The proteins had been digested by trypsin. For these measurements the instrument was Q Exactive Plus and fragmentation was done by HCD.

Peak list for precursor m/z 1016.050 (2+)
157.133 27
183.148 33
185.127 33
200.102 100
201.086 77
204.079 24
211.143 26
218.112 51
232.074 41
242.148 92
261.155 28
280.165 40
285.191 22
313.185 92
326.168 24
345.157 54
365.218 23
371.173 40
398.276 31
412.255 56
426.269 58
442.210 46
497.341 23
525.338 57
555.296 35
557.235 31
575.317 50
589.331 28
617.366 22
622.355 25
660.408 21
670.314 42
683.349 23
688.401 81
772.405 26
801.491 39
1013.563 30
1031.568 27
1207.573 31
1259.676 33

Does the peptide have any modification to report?
Yes, it carries carbamidomethylation on C15.

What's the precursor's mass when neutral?
Computed: 2030.085 Da. Method: (m/z − 1.00728) × 2.

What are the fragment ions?
218.112 y2 +QA; 772.405 y7; 185.127 b2 +AL; 242.148 b3 +G; 313.185 b4 +A; 426.269 b5 +I; 525.338 b6 +V; 688.401 b7 +Y; 801.491 b8 +I; 1031.568 b10 +TE; 1259.676 b12 +ID; 200.102 y2-H2O; 201.086 y2-NH3; 1013.563 b10-H2O; 157.133 a2; 285.191 a4; 398.276 a5; 497.341 a6; 660.408 a7; 183.148 internal PI-CO; 204.079 internal C[Carbamidomethyl]A-CO; 211.143 internal PI; 232.074 internal C[Carbamidomethyl]A; 326.168 internal IDP; 345.157 internal IC[Carbamidomethyl]A; 371.173 internal PIC[Carbamidomethyl]; 442.210 internal PIC[Carbamidomethyl]A; 555.296 internal PIC[Carbamidomethyl]AL; 683.349 internal PIC[Carbamidomethyl]ALQ

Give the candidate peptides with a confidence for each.
ALGAIVYITEIDPIC[Carbamidomethyl]ALQA (confidence 0.99)

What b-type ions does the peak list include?
b2, b3, b4, b5, b6, b7, b8, b10 and b12.

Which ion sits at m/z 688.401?
The annotation at m/z 688.401 is b7, which stands for the first 7 residues (ALGAIVY), charge 1+.

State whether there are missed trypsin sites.
No missed cleavages.

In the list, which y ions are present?
y2 and y7.